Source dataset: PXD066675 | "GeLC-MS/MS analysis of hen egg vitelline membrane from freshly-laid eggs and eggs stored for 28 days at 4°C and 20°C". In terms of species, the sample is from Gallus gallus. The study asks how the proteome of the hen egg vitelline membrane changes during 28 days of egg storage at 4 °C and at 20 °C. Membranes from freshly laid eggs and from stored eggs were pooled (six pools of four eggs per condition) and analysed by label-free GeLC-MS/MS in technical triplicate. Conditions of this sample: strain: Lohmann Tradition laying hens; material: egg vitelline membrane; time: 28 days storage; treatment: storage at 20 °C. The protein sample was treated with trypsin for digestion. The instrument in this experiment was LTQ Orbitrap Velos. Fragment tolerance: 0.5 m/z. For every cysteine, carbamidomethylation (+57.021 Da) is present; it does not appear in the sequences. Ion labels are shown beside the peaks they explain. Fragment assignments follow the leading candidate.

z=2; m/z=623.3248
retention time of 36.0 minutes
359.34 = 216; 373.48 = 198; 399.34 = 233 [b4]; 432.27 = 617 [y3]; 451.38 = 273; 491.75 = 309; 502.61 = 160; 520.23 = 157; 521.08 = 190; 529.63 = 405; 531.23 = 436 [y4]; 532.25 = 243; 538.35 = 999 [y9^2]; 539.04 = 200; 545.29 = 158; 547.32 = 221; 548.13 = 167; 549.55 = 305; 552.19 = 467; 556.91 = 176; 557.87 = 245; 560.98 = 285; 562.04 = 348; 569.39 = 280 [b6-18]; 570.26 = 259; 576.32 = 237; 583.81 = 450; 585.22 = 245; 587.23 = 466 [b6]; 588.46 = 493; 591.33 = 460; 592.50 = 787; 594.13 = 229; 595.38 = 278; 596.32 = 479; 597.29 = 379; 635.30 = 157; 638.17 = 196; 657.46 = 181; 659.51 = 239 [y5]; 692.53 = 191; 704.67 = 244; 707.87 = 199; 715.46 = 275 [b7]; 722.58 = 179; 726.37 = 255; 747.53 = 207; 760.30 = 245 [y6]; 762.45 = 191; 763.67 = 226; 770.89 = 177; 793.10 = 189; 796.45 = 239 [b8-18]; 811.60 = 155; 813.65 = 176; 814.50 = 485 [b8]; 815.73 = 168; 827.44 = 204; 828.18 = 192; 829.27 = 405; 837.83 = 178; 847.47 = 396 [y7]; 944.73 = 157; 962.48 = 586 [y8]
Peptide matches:
1. GIIDSTQVEQR 99%
PTMs: none; Calculated monoisotopic mass: 1244.6361 Da; Precursor mass error: -0.8 ppm; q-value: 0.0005; Taxon: Gallus gallus; Order not fixed by the main ion series: G1-I2, E9-R11